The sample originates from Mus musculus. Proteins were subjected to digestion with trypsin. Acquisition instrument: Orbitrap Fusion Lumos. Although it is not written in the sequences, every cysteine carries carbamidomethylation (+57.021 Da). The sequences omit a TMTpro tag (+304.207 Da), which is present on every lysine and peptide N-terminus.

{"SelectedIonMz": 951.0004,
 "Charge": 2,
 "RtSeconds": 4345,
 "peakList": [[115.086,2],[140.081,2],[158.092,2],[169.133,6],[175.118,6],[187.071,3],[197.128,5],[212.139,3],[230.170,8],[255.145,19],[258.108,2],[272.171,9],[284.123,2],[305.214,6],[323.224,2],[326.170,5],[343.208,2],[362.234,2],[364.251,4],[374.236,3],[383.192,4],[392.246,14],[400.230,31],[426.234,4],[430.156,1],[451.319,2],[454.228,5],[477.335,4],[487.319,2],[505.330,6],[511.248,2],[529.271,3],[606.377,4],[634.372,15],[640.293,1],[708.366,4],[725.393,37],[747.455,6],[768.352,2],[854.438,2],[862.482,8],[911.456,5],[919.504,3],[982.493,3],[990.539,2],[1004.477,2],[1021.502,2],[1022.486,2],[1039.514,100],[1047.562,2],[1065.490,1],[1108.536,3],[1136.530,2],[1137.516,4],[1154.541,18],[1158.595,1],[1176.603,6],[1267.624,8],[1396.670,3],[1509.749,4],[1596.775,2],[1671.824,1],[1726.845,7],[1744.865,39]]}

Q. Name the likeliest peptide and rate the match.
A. SLELN(+0.98)GAGEPVEGAPR, 99%

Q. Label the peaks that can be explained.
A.
mz,ion
1039.514,y11
725.393,y7
400.230,y4
255.145,y2-17
1154.541,y12
634.372,b3
392.246,b1
272.171,y2
862.482,b5
1267.624,y13
305.214,whole tag
1176.603,b9
175.118,y1
747.455,b4
505.330,b2
169.133,int PV-28
326.170,int EPV
197.128,int PV
454.228,int PVEGA
911.456,y9
383.192,int GEPV
606.377,a3
364.251,a1
1137.516,y12-17
1509.749,y15
477.335,a2
708.366,y7-17
529.271,y5
982.493,y10
919.504,b6
1396.670,y14
187.071,int GE
1022.486,y11-17
158.092,y1-17
1047.562,b8
1021.502,y11-18
990.539,b7
258.108,int AGE
487.319,b2-18
343.208,y3
1136.530,y12-18
854.438,y8
284.123,int GEP
1158.595,b9-18

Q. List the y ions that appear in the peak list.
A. y1, y2, y3, y4, y5, y7, y8, y9, y10, y11, y12, y13, y14 and y15.

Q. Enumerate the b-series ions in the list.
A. b1, b2, b3, b4, b5, b6, b7, b8 and b9.

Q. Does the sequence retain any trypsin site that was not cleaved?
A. No site was missed.

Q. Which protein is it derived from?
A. Striatin-4 (Strn4, P58404), residues 206 to 221.